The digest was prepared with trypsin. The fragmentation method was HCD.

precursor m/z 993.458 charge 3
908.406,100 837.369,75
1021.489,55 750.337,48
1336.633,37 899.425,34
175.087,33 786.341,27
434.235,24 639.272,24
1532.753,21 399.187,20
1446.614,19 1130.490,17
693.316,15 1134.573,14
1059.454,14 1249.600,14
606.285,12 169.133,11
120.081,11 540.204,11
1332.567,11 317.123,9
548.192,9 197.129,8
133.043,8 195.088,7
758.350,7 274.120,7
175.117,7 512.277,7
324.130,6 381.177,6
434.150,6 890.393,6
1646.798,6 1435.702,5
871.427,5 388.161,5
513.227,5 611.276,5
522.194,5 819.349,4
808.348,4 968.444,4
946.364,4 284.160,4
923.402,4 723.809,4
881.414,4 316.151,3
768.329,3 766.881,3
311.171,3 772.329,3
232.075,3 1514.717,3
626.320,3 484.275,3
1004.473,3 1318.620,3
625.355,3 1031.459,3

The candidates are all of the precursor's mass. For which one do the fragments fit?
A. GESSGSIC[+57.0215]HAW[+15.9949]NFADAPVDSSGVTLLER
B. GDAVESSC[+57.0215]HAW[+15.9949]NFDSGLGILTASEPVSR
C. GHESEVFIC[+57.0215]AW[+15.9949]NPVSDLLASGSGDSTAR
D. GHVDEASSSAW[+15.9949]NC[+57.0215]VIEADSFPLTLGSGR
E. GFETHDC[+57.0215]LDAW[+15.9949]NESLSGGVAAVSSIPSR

Final answer: C, GHESEVFIC[+57.0215]AW[+15.9949]NPVSDLLASGSGDSTAR.

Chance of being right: 90%
Ion assignments: 120.08 -> F immonium, 133.04 -> C(cam) immonium, 169.13 -> internal-PV-CO, 175.12 -> y1, 195.09 -> b2, 197.13 -> internal-PV, 232.08 -> internal-C[+57.0215]A, 274.12 -> internal-IC[+57.0215], 284.16 -> internal-PVS, 311.17 -> internal-NPV, 316.15 -> internal-SEV, 317.12 -> internal-W[+15.9949]N, 324.13 -> b3, 388.16 -> internal-AW[+15.9949]N, 399.19 -> internal-PVSD, 434.15 -> internal-C[+57.0215]AW[+15.9949], 434.24 -> y4, 522.19 -> b5-H2O, 540.20 -> b5, 548.19 -> internal-C[+57.0215]AW[+15.9949]N, 606.29 -> y6, 611.28 -> a6, 625.36 -> internal-PVSDLL, 639.27 -> b6, 693.32 -> y7, 723.81 -> b12++, 750.34 -> y8, 758.35 -> a7, 766.88 -> y16++, 768.33 -> b7-H2O, 772.33 -> b13++, 786.34 -> b7, 837.37 -> y9, 871.43 -> a8, 881.41 -> b8-H2O, 890.39 -> y10-H2O, 899.43 -> b8, 908.41 -> y10, 1004.47 -> y11-NH3, 1021.49 -> y11, 1031.46 -> y20-H2O++, 1059.45 -> b9, 1130.49 -> b10, 1134.57 -> y12, 1249.60 -> y13, 1318.62 -> y14-H2O, 1332.57 -> b11, 1336.63 -> y14, 1435.70 -> y15, 1446.61 -> b12, 1532.75 -> y16, 1646.80 -> y17